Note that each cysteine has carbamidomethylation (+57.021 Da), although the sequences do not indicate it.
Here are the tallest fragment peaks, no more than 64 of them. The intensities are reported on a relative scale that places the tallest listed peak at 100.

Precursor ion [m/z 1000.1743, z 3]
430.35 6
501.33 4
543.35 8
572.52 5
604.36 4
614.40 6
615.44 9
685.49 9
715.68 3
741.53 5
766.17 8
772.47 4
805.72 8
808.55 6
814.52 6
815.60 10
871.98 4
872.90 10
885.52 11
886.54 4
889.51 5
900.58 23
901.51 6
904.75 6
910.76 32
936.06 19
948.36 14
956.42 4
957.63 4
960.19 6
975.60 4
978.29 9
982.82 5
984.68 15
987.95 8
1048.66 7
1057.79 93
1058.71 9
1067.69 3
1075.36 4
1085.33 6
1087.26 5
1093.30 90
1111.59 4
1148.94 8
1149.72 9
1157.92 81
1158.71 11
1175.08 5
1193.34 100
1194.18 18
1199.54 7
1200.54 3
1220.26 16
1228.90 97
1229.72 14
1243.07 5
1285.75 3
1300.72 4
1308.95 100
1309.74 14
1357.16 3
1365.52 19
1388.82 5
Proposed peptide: GVILCAAEAENAGLVDETVERADEVLVR - confident, 99%
Mods: only the fixed ones
Calculated monoisotopic mass: 2997.5077 Da
Share of listed intensity explained: 74%
Bonds covered: 13 of 27
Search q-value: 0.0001
Protein: 3,2-trans-enoyl-CoA isomerase, mitochondrial, putative (Tb03.5L5.870, Q580R2)
Protein positions: 219-246
Protein's organism: Trypanosoma brucei
Observed mass: 2997.501 Da
Order not shown by the fragments: G1-I3, E10-N11, V15-E20, R21-D23, E24-R28
Ions assigned:
430.35 6 unassigned
501.33 4 unassigned
543.35 8 b_5
572.52 5 unassigned
604.36 4 unassigned
614.40 6 b_6
615.44 9 y_5
685.49 9 b_7 or b_14(2+)
715.68 3 unassigned
741.53 5 unassigned
766.17 8 unassigned
772.47 4 unassigned
805.72 8 unassigned
808.55 6 unassigned
814.52 6 b_8
815.60 10 y_14(2+)
871.98 4 y_15(2+)
872.90 10 y_24(3+)
885.52 11 b_9
886.54 4 b_9 iso1
889.51 5 unassigned
900.58 23 y_16(2+)
901.51 6 unassigned
904.75 6 unassigned
910.76 32 y_25(3+)
936.06 19 y_17(2+)
948.36 14 y_26(3+) or b_19-H2O(2+)
956.42 4 unassigned
957.63 4 y_8
960.19 6 unassigned
975.60 4 unassigned
978.29 9 unassigned
982.82 5 unassigned
984.68 15 unassigned
987.95 8 unassigned
1048.66 7 unassigned
1057.79 93 y_19(2+)
1058.71 9 unassigned
1067.69 3 unassigned
1075.36 4 unassigned
1085.33 6 unassigned
1087.26 5 unassigned
1093.30 90 y_20(2+)
1111.59 4 b_11-NH3
1148.94 8 unassigned
1149.72 9 unassigned
1157.92 81 y_21(2+)
1158.71 11 unassigned
1175.08 5 unassigned
1193.34 100 y_22(2+)
1194.18 18 unassigned
1199.54 7 b_12
1200.54 3 b_12 iso1
1220.26 16 unassigned
1228.90 97 y_23(2+)
1229.72 14 unassigned
1243.07 5 unassigned
1285.75 3 unassigned
1300.72 4 unassigned
1308.95 100 y_24(2+)
1309.74 14 unassigned
1357.16 3 unassigned
1365.52 19 y_25(2+)
1388.82 5 unassigned

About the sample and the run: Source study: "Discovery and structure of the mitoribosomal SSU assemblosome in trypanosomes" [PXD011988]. Material from Trypanosoma brucei brucei TREU927 was analysed. Reduction (TCEP), alkylation (iodoacetamide), Lys-C and trypsin digestion, Sep-Pak tC18 cleanup; LC-MS/MS on LTQ Orbitrap Elite, 120,000 resolution MS1, ion trap fragmentation. The sample: strain: TREU927; material: affinity-purified mitoribosomal small subunit assembly intermediate. Protein digestion was performed with trypsin. Analysis was carried out on LTQ Orbitrap Elite. Expect fragment mass errors of up to 0.5 m/z.